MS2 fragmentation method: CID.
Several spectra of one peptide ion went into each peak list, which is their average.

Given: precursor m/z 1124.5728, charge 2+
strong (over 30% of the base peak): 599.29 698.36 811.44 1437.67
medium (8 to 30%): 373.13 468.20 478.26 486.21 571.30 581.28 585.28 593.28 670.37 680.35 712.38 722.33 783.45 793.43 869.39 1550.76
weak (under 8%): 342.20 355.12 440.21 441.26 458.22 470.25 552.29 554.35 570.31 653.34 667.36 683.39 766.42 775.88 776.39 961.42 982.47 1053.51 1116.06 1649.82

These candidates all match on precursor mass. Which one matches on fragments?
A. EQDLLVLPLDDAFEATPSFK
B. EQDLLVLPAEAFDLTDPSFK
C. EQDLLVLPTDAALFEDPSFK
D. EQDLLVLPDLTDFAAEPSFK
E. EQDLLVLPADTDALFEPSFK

Answer: C (EQDLLVLPTDAALFEDPSFK).

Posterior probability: 0.99
Interpreted peaks:
m/z 342.20: int(DLL)
m/z 355.12: b3-H2O
m/z 373.13: b3
m/z 441.26: int(DLLV)
m/z 458.22: a4
m/z 468.20: b4-H2O
m/z 470.25: int(QDLL)
m/z 478.26: y4
m/z 486.21: b4
m/z 571.30: a5
m/z 581.28: b5-H2O
m/z 593.28: y5
m/z 599.29: b5
m/z 670.37: a6
m/z 680.35: b6-H2O
m/z 698.36: b6
m/z 722.33: y6
m/z 775.88: y14(2+)
m/z 776.39: y14(2+) iso1
m/z 783.45: a7
m/z 793.43: b7-H2O
m/z 811.44: b7
m/z 869.39: y7
m/z 982.47: y8
m/z 1053.51: y9
m/z 1116.06: precursor-NH3(2+)
m/z 1437.67: y13
m/z 1550.76: y14
m/z 1649.82: y15